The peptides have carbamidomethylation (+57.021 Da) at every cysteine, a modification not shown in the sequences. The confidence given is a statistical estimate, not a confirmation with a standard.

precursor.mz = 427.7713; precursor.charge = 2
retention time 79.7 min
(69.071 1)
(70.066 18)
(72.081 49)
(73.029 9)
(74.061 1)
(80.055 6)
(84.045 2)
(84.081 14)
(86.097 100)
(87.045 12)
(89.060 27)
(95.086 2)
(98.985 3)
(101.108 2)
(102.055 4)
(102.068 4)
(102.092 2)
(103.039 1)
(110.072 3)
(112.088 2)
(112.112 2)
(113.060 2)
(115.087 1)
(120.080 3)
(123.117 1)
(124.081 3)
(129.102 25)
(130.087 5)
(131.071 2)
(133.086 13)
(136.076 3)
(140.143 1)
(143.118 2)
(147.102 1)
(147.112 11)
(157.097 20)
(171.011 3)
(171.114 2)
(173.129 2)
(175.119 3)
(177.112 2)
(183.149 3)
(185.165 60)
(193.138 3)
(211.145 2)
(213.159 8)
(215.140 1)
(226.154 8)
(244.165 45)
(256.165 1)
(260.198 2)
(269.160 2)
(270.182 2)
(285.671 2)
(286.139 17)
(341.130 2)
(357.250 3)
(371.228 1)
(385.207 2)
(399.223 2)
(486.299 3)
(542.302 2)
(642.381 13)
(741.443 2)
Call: LVGVELPK (99%)
PTMs: none
Chemical formula: C40H71N9O11
Monoisotopic mass: 853.5273 Da
Matched intensity: 76%
Bonds covered: 6 of 7
From protein: HBHA-like protein (MSMEG_0919, Q3I5Q7)
Species: Mycolicibacterium smegmatis
Peak assignments: 70.07 -> Imm-P | 72.08 -> Imm-V | 84.05 -> Imm-E-H2O | 84.08 -> Imm-K-NH3 | 86.10 -> Imm-L/I | 101.11 -> Imm-K | 102.06 -> Imm-E | 129.10 -> y1-H2O | 130.09 -> y1-NH3 | 147.11 -> y1 | 157.10 -> int(VG) | 183.15 -> int(LP-CO) | 185.17 -> a2 | 211.15 -> int(LP) | 213.16 -> b2 | 226.15 -> y2-H2O | 244.17 -> y2 | 256.17 -> int(VGV) | 270.18 -> b3 | 286.14 -> int(GVE) | 357.25 -> y3 | 371.23 -> y7++ | 385.21 -> int(VGVE) | 399.22 -> int(GVEL) | 642.38 -> y6 | 741.44 -> y7

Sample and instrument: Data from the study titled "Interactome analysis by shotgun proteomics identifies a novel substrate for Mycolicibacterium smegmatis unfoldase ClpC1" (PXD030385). Source species: Mycolicibacterium smegmatis MC2 155. Experimental condition: strain: MC2155; treatment: anti-FLAG co-immunoprecipitation. Protease: trypsin. The mass spectrometer was Q Exactive.